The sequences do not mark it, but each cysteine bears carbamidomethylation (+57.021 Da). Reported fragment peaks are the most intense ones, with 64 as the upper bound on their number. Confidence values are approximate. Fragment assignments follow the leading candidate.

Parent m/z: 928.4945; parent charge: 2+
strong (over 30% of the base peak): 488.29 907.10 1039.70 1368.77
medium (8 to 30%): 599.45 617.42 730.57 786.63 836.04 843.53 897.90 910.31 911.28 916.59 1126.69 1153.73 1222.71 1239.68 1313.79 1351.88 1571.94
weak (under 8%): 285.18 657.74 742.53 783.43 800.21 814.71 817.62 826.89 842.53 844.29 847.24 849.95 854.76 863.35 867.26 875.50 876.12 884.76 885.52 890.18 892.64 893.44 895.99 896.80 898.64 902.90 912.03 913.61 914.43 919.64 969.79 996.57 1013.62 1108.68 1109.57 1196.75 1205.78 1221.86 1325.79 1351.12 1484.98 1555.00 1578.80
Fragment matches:
b3: 285.18
y4: 488.29
y5-H2O: 599.45
y5: 617.42
y6: 730.57
y13++: 786.63
y14++: 836.04
y7: 843.53
parent-H2O++: 919.64
b9-NH3: 996.57
b9: 1013.62
y9: 1039.70
b10-H2O: 1108.68
b10-NH3: 1109.57
b10: 1126.69
y10: 1153.73
b11-H2O: 1221.86
b11-NH3: 1222.71
b11: 1239.68
y11: 1313.79
b12-NH3: 1351.88
b12: 1368.77
y12: 1484.98
y13: 1571.94
b14: 1578.80
Proposed peptides:
1. NAVSK(carb)CNPVLLEPIMK [0.90]
Theoretical neutral mass: 1854.9696 Da
Mass error: +2.6 ppm
Share of listed intensity explained: 55%
Backbone bonds with an ion: 11 of 15
Source protein: Elongation factor G (fusA, P80868)
Location: 590-605
Taxon: Bacillus subtilis

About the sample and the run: The sample derives from Bacillus subtilis subsp. subtilis str. 168. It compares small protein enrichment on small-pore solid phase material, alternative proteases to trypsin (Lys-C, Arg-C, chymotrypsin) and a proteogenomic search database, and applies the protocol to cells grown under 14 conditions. Digested with trypsin. Method used for fragmentation: CID. Fragment tolerance: 0.5 m/z.